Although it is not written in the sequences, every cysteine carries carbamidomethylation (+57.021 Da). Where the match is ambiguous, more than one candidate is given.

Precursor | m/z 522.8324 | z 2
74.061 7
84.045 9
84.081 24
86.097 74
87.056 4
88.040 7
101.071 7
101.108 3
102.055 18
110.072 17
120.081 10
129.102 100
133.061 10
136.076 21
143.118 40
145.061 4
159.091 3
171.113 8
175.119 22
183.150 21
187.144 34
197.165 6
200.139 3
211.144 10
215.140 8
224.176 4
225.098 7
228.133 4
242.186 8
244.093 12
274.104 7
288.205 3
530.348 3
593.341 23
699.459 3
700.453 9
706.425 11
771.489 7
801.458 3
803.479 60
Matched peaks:
175.12 y1
593.34 y5
706.43 y6
803.48 y7
242.19 b2
224.18 b2-H2O
101.11 a1
74.06 imm. T
84.08 imm. K-NH3
86.10 imm. L/I
120.08 imm. F
Call: KLPLATVFR
Assignment confidence: 0.99
PTMs: none; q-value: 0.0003; Stretches of unproven order: K1-L2, A5-F8

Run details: Sample source (organism): Microbacterium sp. Experimental condition: strain: HG3. The digestion used trypsin. Mass spectrometer: Q Exactive HF.